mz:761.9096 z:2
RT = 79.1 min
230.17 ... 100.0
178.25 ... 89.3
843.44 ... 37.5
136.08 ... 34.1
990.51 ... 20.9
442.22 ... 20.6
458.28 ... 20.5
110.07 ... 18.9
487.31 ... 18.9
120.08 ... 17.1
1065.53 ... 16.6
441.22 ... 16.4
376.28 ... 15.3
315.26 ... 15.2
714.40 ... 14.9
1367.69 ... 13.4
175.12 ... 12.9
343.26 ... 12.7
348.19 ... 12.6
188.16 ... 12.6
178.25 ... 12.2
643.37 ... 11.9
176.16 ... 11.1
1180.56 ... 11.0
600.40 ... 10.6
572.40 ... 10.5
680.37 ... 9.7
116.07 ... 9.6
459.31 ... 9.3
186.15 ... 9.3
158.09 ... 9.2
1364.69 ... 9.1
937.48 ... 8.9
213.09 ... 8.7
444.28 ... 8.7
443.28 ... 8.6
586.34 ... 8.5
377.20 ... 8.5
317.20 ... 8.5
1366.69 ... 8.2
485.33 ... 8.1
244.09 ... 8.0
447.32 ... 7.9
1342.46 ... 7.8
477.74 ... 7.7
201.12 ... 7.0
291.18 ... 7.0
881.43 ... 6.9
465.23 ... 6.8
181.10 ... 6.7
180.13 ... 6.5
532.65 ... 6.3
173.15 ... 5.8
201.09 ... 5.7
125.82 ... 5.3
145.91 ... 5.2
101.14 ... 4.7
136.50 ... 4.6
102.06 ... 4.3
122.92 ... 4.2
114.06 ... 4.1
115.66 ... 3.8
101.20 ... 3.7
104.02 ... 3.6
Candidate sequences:
* [TMT6plex]-IDQGAQ[Deamidated]FIGTSR (confidence 0.99)
Modified residues: a TMT 6/10/11-plex tag on the N-terminus and deamidation on Q6
Molecular formula: C63[13C]4H108N17[15N]O22
Precursor error: +3.7 ppm
Intensity explained: 38%
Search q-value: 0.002
Protein: Polymer-forming cytoskeletal protein (Dhaf_4436, B8FVN9)
Location: 109-120
Measured neutral mass: 1521.805 Da
Fragment assignments: 175.12: y1 | 680.37: y6 | 937.48: y9 | 1065.53: y10 | 1180.56: y11 | 343.26: b1 | 458.28: b2 | 586.34: b3 | 643.37: b4 | 714.40: b5 | 843.44: b6 | 990.51: b7 | 158.09: y1-NH3 | 315.26: a1 | 120.08: F immonium | 230.17: intact tag

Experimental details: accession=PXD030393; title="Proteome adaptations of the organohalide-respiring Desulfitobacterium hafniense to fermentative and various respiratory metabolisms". Sample: Desulfitobacterium hafniense DCB-2. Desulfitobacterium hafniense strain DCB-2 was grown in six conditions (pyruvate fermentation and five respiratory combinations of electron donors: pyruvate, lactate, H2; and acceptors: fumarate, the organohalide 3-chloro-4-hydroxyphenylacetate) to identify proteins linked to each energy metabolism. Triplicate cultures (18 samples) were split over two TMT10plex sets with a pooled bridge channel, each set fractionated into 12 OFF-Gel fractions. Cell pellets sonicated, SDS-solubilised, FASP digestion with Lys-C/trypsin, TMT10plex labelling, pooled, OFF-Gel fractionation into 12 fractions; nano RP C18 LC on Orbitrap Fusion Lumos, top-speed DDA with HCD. Conditions of this sample: strain: DCB-2; material: cells; extract: OFF-Gel peptide fraction; fraction: 01. Proteolysis was carried out with trypsin. MS/MS on Orbitrap Fusion Lumos, fragmentation by HCD.